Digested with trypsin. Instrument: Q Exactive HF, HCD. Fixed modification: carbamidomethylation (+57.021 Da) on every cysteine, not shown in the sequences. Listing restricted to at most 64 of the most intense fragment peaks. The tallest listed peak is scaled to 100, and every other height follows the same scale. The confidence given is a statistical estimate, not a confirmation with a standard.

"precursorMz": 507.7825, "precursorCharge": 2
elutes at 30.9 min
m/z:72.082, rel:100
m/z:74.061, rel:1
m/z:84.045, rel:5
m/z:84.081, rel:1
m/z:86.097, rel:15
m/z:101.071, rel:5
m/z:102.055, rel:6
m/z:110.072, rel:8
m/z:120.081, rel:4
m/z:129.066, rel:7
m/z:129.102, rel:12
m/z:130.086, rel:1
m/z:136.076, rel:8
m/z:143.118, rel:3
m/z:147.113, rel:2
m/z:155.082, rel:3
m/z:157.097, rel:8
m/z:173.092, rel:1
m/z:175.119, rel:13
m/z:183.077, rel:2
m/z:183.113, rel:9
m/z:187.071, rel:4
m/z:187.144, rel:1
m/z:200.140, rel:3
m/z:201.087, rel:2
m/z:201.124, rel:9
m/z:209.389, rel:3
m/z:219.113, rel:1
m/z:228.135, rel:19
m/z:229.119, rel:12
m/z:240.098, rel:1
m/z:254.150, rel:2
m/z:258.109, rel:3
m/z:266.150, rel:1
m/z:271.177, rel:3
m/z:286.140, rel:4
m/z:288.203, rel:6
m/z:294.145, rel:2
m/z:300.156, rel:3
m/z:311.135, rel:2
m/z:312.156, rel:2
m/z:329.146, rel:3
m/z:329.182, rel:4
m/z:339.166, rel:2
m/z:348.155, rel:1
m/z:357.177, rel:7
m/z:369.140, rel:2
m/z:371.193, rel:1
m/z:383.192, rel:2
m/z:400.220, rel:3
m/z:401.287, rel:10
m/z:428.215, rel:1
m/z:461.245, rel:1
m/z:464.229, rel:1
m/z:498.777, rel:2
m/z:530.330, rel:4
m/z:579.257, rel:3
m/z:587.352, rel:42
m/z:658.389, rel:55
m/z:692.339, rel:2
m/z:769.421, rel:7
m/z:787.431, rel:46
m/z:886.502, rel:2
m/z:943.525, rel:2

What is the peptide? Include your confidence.
AGVEAGEIIR
P(correct): 99%

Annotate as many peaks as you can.
immonium V: 72.08
immonium E-H2O: 84.05
immonium L/I: 86.10
a2: 101.07
immonium E: 102.06
b2: 129.07
int. GV-CO: 129.10
int. GV: 157.10
int. EA-CO: 173.09
y1: 175.12
int. EA-H2O: 183.08
int. GE: 187.07
a3: 200.14
int. EA: 201.09
int. VE-CO: 201.12
b3: 228.14
int. VE: 229.12
int. EAG-H2O: 240.10
int. EAG: 258.11
y2-NH3: 271.18
int. GVE: 286.14
y2: 288.20
int. VEA: 300.16
a4: 329.18
b4-H2O: 339.17
b4: 357.18
int. AGEI: 371.19
a5: 400.22
y3: 401.29
b5: 428.22
precursor-H2O++: 498.78
y4: 530.33
y5: 587.35
y6: 658.39
y7-H2O: 769.42
y7: 787.43
y8: 886.50
y9: 943.53

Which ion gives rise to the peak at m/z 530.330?
At m/z 530.330 the ion is y4, which denotes the last 4 residues (EIIR), charge 1+.